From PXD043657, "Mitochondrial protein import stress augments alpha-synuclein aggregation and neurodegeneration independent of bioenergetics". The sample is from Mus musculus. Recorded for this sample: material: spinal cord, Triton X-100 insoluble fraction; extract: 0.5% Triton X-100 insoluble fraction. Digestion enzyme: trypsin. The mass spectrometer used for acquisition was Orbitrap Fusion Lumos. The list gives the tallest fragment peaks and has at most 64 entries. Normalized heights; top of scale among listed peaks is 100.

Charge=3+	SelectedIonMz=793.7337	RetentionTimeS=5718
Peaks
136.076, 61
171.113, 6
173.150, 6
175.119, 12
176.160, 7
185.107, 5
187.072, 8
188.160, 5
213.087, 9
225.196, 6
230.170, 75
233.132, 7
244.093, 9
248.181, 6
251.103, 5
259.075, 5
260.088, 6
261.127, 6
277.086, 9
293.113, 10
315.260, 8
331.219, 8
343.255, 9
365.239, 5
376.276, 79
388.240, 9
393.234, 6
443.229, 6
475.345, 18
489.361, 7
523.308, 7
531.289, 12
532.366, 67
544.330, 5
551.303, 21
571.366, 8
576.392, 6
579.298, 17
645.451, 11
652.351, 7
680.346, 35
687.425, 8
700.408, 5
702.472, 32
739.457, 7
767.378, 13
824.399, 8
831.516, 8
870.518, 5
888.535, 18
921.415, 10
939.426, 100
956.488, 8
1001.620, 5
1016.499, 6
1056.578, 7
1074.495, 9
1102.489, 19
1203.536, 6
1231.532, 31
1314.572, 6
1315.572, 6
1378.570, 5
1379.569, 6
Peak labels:
imm(Y)	136.076
internal-LG	171.113
internal-GE	187.072
cleaved tag	230.170
internal-M(+15.99)L-CO	233.132
internal-GEG	244.093
internal-EM(+15.99)-H2O	259.075
internal-SGD	260.088
internal-M(+15.99)L	261.127
internal-EM(+15.99)	277.086
internal-YE	293.113
b1	331.219
y1	376.276
b2	388.240
y2	475.345
a3	523.308
y3	532.366
b3	551.303
y4	645.451
a4	652.351
b4	680.346
y5	702.472
b5	767.378
b6	824.399
y6	831.516
y7-H2O	870.518
y7	888.535
b7-H2O	921.415
b7	939.426
y8	1001.620
a8	1074.495
b8	1102.489
a9	1203.536
b9	1231.532
b10-CH4SO	1314.572
b10-CH4SO iso1	1315.572
b10	1378.570
b10 iso1	1379.569
Possible peptides:
  (+229.16)-TGYESGDYEM(+15.99)LGEGLGVK(+229.16) - very strong, 99%
Formula: C98[13C]8H165N21[15N]2O36S | Precursor error: +3.2 ppm | Explained intensity: 80% | Bond coverage: 17 of 17 | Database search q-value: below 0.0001 | Observed mass: 2378.179 Da | Order not fixed by the main ion series: none